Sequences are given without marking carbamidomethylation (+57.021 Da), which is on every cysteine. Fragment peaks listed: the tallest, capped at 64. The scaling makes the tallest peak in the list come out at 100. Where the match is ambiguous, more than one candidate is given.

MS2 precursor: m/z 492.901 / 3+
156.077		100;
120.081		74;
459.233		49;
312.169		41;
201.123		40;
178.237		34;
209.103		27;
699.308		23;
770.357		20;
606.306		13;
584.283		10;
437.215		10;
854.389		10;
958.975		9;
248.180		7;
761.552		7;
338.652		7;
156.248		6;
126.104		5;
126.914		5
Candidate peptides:
- DLAHFDATFFGVH - very high
PTMs: none | Elemental formula: C70H93N17O19 | Calculated monoisotopic mass: 1475.6834 Da | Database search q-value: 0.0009 | Residues the ladder does not order: D1-H4, G11-V12
What each peak is: 120.081 imm(F), 156.077 y1, 201.123 a2, 209.103 internal-AH, 312.169 y3, 437.215 b4, 459.233 y4, 584.283 b5, 606.306 y5, 699.308 b6, 770.357 b7

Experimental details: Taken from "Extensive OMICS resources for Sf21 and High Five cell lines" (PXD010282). Species in the dataset: Spodoptera frugiperda and Trichoplusia ni. The sample: strain: High Five; material: cells; extract: tryptic peptides, high pH reversed-phase prefractionated; method: MaxQuant Andromeda peak list, HCD FTMS. The sample was digested using trypsin. Note that fragments of known charge are reported as if singly charged.